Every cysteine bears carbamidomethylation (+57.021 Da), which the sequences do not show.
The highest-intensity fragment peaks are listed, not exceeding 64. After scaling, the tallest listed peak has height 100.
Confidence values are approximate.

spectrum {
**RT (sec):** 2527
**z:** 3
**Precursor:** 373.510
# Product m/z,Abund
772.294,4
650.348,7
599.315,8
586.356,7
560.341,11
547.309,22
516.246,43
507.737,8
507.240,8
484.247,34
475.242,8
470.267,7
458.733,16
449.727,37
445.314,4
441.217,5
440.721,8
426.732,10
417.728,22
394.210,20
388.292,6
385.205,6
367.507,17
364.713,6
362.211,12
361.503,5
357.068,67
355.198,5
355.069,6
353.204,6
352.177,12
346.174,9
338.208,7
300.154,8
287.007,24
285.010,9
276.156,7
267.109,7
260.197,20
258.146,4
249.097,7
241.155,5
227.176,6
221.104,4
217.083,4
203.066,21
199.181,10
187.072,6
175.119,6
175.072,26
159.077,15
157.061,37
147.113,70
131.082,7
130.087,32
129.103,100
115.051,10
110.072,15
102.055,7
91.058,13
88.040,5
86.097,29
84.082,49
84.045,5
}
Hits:
1) SDEHM[Oxidation]DKIK: 99%
Mods: oxidation on M5
Chemical formula: C45H75N13O18S
Calculated monoisotopic mass: 1117.5074 Da
Explained intensity: 60%
Bond coverage: 6 of 8
Peak assignments:
y1	147.113
y2	260.197
y3	388.292
y6²⁺	394.210
y7²⁺	458.733
y8²⁺	516.246
b2	203.066
y1-H2O	129.103
y1-NH3	130.087
y5-CH4SO	586.356
y6-CH4SO²⁺	362.211
y6-H2O²⁺	385.205
y7-CH4SO²⁺	426.732
y7-H2O²⁺	449.727
y8-CH4SO²⁺	484.247
y8-H2O²⁺	507.240
y8-NH3²⁺	507.737
a2	175.072
p-CH4SO³⁺	352.177
p-H2O³⁺	367.507
E-H2O immonium	84.045
K-NH3 immonium	84.082
L/I immonium	86.097
D immonium	88.040
E immonium	102.055
H immonium	110.072

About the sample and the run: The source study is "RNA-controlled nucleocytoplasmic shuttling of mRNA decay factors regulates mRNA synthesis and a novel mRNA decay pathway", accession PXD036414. Material from Saccharomyces cerevisiae was analysed. Experimental condition: treatment: anti-FLAG pull-down (bait Xrn1-FLAG); extract: SDS-PAGE in-gel tryptic digest. The peptides result from digestion with trypsin. Tandem mass spectra were obtained on Q Exactive by means of HCD fragmentation.